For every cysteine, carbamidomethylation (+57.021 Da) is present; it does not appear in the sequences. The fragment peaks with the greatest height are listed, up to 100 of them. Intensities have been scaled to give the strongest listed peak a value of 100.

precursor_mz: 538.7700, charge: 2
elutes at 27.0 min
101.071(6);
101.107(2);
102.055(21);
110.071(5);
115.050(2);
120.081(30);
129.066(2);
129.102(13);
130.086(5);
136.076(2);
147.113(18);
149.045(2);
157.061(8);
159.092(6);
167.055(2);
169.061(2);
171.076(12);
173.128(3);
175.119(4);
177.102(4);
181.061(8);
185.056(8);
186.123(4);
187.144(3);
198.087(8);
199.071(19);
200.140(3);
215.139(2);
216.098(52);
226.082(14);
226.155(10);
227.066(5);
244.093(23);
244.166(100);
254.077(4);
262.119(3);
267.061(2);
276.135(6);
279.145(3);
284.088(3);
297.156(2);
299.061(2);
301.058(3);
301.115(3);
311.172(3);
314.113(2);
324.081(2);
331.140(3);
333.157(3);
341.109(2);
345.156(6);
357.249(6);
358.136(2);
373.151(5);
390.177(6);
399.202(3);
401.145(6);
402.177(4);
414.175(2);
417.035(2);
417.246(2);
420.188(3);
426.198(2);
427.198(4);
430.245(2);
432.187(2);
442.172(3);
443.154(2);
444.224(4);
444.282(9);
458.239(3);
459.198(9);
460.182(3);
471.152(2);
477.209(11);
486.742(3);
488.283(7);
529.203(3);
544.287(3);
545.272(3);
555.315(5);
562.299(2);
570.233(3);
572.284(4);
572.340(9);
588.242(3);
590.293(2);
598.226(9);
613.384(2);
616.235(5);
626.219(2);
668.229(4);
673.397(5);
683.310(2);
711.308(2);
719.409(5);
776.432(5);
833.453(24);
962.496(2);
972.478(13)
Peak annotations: Q immonium at 101.071 | K immonium at 101.107 | E immonium at 102.055 | int. GG at 115.050 | F immonium at 120.081 | y1-H2O at 129.102 | y1-NH3 at 130.086 | y1 at 147.113 | a2 at 216.098 | b2-H2O at 226.082 | y2-H2O at 226.155 | b2-NH3 at 227.066 | b2 at 244.093 | y2 at 244.166 | int. GGF at 262.119 | int. FQ at 276.135 | b3-NH3 at 284.088 | b3 at 301.115 | int. GFQ at 333.157 | b4-NH3 at 341.109 | y3 at 357.249 | b4 at 358.136 | int. GGFQ at 390.177 | int. GFQS at 420.188 | y4 at 444.282 | y5-NH3 at 555.315 | y5 at 572.340 | b6-NH3 at 616.235 | y6 at 719.409 | y7 at 776.432 | y8 at 833.453 | y9 at 962.496
Candidates, best first:
1) NEGGFQSIPK (near certain)
Mods: none | Formula: C47H73N13O16 | Calculated monoisotopic mass: 1075.5298 Da | Mass error: -4.1 ppm | Species: Homo sapiens | Observed mass: 1075.525 Da | Residues whose order the peaks leave open: none

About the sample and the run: Organism of origin: Homo sapiens. Recorded for this sample: clinical group: histologically normal; time: adult; material: liver; extract: basic reversed-phase peptide fractionation; method: basic reversed-phase fractionation, LTQ Orbitrap Velos; fraction: 25. Tandem mass spectra were obtained by HCD.